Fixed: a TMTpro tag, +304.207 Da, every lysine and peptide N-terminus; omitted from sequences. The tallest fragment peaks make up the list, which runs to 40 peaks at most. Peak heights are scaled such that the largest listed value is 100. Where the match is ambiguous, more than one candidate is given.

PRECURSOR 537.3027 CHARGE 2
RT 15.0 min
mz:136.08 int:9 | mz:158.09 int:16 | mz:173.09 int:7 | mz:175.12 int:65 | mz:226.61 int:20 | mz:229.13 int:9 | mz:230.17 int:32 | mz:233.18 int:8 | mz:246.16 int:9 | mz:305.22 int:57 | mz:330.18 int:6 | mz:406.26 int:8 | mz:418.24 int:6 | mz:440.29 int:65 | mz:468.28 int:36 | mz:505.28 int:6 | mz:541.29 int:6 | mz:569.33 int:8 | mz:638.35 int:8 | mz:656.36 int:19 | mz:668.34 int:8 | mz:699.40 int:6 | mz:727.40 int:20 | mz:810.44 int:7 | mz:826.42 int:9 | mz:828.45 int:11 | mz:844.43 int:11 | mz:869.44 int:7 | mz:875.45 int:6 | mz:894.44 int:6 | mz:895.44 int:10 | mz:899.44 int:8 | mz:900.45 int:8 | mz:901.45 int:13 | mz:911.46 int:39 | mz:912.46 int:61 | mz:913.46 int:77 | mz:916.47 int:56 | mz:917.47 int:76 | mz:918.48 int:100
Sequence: TYSATAR [very high, 99%]
Calculated mass: 1072.5838 Da | Precursor error: +6.6 ppm | Matched intensity: 30% | Backbone bonds with an ion: 6 of 6 | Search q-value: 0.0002 | Source protein: Cold shock domain-containing protein C2 (Csdc2, Q91YQ3) | Protein positions: 57-63 | Protein's organism: Mus musculus | Precursor neutral mass: 1072.591 Da
Peak labels:
mz,ion
175.12,y1 +R
246.16,y2 +A
418.24,y4 +AT
505.28,y5 +S
668.34,y6 +Y
406.26,b1 +T
569.33,b2 +Y
656.36,b3 +S
727.40,b4 +A
828.45,b5 +T
158.09,y1-NH3
229.13,y2-NH3
330.18,y3-NH3
638.35,b3-H2O
810.44,b5-H2O
699.40,a4
136.08,imm. Y
305.22,intact tag

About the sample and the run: Species sampled: Mus musculus. Sample details: run type: fraction series; material: neocortex; fraction: basic pH fraction 54. Digestion was done with trypsin. Instrument: Orbitrap Exploris 480, HCD.